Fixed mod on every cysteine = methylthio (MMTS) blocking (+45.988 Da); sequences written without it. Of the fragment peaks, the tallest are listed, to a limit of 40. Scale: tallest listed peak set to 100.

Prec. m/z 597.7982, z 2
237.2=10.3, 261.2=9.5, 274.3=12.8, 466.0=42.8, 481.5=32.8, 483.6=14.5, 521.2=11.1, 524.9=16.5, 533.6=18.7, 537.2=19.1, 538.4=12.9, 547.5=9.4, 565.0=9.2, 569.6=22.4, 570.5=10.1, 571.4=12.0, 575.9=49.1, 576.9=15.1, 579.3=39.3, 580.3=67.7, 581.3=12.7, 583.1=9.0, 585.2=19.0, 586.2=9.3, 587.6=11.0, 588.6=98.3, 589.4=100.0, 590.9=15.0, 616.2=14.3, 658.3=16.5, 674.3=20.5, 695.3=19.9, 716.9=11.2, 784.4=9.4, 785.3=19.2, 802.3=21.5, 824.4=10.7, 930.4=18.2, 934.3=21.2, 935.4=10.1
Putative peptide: TYKQHFENK 0.99
PTMs: none; Molecular formula: C54H79N15O16; Calculated mass: 1193.5829 Da; Share of listed intensity explained: 37%; Backbone bonds with an ion: 6 of 8; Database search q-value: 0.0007; From protein: Small EDRK-rich factor-like N-terminal domain-containing protein (BEMITA_LOCUS10593, A0A9P0AI22); Location: 56-64; Taxon: Bemisia tabaci; Neutral mass: 1193.582 Da
Identified fragments: 237.2 a2, 261.2 y2 or b4++, 466.0 y7++, 521.2 b4, 537.2 y4, 547.5 y8++, 588.6 parent-H2O++, 658.3 b5, 674.3 y5, 784.4 y6-H2O, 785.3 y6-NH3, 802.3 y6, 930.4 y7, 934.3 b7, 935.4 b7 isotope

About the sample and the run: Biological source: Bemisia tabaci. Recorded for this sample: material: whole adult insects; medium: cotton seedlings. The digestion used trypsin. The measurements were made on LTQ Orbitrap Velos. Fragment masses are of low resolution, good to about 0.5 m/z.